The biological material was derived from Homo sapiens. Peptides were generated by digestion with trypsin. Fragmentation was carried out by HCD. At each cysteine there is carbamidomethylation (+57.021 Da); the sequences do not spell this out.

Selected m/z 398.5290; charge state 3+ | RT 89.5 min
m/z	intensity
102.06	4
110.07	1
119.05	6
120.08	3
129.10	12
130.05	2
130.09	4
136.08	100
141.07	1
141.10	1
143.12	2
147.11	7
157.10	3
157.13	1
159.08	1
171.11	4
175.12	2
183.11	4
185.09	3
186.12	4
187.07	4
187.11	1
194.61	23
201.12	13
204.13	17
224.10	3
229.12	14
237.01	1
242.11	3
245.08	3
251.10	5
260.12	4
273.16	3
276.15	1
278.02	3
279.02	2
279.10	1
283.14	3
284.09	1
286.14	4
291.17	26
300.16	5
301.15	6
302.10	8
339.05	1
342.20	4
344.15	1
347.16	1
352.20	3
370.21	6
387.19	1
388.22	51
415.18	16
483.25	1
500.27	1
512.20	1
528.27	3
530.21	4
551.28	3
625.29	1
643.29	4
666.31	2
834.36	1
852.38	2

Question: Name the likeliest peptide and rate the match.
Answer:
* LDLGEDYPSGK | 99%

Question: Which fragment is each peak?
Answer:
102.06  Imm-E
129.10  y1-H2O+
130.09  y1-NH3+
136.08  Imm-Y
143.12  int LG-CO
147.11  y1+
157.10  int PS-CO
159.08  int GE-CO
171.11  int LG
185.09  int PS
186.12  y2-H2O+
187.07  int GE
187.11  y2-NH3+
194.61  y4++
201.12  a2+
204.13  y2+
224.10  int PSG-H2O
229.12  b2+
242.11  int PSG
245.08  int ED
251.10  int DY-CO
273.16  y3-H2O+
276.15  y5++
279.10  int DY
284.09  int GED-H2O
286.14  int DLG
291.17  y3+
300.16  int LGE
302.10  int GED
342.20  b3+
370.21  y4-H2O+
388.22  y4+
415.18  int DLGE
500.27  a5+
528.27  b5+
551.28  y5+
625.29  b6-H2O+
643.29  b6+
666.31  y6+
834.36  y8-H2O+
852.38  y8+